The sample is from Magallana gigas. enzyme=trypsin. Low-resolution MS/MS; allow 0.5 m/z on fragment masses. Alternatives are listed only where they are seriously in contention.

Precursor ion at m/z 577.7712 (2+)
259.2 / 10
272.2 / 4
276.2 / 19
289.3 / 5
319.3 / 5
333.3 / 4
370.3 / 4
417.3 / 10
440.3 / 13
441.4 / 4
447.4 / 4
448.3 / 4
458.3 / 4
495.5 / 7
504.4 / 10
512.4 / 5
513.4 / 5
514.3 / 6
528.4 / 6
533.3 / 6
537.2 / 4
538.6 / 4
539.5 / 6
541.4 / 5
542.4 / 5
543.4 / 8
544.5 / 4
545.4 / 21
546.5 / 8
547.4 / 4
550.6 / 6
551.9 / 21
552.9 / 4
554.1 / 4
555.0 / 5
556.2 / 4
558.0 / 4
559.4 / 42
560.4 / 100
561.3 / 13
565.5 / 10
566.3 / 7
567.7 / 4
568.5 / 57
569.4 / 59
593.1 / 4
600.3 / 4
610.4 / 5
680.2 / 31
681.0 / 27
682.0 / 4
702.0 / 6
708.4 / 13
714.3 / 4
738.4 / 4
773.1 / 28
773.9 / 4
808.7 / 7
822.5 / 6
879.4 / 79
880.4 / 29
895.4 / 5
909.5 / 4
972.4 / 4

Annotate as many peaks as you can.
y2+ 289.3, y3+ 417.3, y4+ 545.4, y5+ 708.4, y6+ 822.5, y7+ 879.4, y7++ 440.3, y8++ 504.4, b2+ 276.2, b3+ 333.3, b4+ 447.4, b5+ 610.4, b6+ 738.4, y2-NH3+ 272.2, y4-NH3+ 528.4, b2-NH3+ 259.2, parent-H2O++ 568.5, y4+ isotope 546.5, y7+ isotope 880.4

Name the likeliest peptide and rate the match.
FQGNYQQNR
Confidence: high

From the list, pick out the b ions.
b2, b3, b4, b5 and b6.